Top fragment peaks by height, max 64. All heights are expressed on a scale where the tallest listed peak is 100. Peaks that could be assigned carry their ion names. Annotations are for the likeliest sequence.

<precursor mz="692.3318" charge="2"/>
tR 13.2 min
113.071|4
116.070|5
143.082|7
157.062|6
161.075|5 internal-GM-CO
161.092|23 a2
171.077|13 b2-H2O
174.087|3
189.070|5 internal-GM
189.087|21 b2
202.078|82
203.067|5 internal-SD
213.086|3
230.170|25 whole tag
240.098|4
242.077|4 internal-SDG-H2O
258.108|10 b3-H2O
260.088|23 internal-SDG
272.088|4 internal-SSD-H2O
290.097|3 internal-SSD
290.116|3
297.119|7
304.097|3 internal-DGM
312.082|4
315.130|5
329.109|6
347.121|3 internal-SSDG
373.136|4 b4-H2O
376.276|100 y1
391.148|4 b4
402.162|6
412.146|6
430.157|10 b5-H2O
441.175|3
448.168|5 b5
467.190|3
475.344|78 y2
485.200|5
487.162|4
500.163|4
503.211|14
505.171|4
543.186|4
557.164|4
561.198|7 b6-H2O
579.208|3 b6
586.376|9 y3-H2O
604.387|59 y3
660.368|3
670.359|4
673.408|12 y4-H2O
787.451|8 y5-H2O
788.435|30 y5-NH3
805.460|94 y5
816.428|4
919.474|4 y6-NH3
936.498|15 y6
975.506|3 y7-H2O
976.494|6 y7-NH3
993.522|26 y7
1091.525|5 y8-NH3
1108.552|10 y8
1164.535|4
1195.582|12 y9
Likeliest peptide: TSSDGMNSEVK[TMT6plex] (near certain, 99%)
PTMs: a TMT 6/10/11-plex tag on K11; Backbone bonds with an ion: 8 of 10; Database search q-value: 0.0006; Observed mass: 1382.649 Da

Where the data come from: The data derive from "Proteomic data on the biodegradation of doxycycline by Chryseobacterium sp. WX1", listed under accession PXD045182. Source organism: Chryseobacterium sp. P567. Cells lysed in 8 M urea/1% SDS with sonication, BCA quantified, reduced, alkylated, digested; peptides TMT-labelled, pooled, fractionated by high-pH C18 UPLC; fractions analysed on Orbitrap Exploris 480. Recorded for this sample: strain: WX1; material: cells; time: 24 h; medium: doxycycline degradation medium. Digestion was done with trypsin. Spectra were acquired by HCD fragmentation; the instrument was Orbitrap Exploris 480.